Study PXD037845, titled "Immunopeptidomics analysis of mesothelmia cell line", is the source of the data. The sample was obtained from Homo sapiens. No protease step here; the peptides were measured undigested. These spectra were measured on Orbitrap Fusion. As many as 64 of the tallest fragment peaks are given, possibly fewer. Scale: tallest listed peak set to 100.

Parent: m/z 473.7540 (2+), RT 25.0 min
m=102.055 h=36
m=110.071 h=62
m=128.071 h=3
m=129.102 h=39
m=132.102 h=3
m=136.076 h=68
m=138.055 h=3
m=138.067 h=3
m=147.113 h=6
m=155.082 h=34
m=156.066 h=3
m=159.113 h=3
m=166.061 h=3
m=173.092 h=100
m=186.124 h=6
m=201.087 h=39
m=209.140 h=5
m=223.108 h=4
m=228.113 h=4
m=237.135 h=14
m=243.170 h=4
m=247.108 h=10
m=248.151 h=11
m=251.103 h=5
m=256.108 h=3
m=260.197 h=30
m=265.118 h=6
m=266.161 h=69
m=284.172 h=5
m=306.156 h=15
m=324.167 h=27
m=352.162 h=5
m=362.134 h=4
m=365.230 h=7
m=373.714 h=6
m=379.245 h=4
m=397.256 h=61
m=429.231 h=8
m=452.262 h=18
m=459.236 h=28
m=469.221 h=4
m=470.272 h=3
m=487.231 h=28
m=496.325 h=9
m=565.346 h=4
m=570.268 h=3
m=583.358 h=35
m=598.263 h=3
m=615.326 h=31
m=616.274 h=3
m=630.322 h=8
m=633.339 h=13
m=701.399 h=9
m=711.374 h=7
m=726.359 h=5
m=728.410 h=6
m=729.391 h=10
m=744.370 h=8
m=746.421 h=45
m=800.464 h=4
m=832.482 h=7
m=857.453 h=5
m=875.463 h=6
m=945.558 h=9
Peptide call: AEYSVHKI
ID confidence: very high, 99%
Elemental formula: C43H67N11O13
Monoisotopic mass: 945.4920 Da
Precursor error: +1.5 ppm
Explained intensity: 71%
Bonds covered: 7 of 7
Order not fixed by the main ion series: none
Assignments: y1+ 132.102, y2+ 260.197, y3+ 397.256, y4+ 496.325, y5+ 583.358, y6+ 746.421, y6++ 373.714, y7+ 875.463, b2+ 201.087, y2-NH3+ 243.170, y3-H2O+ 379.245, y5-H2O+ 565.346, y6-H2O+ 728.410, y6-NH3+ 729.391, y7-H2O+ 857.453, y7-H2O++ 429.231, a2+ 173.092, int(VH-CO) 209.140, int(YS-CO) 223.108, int(VH) 237.135, int(YS) 251.103, int(HK) 266.161, int(SVH-H2O) 306.156, int(SVH) 324.167, int(VHK) 365.230, int(SVHK) 452.262, int(YSVH) 487.231, immonium E 102.055, immonium H 110.071, immonium Y 136.076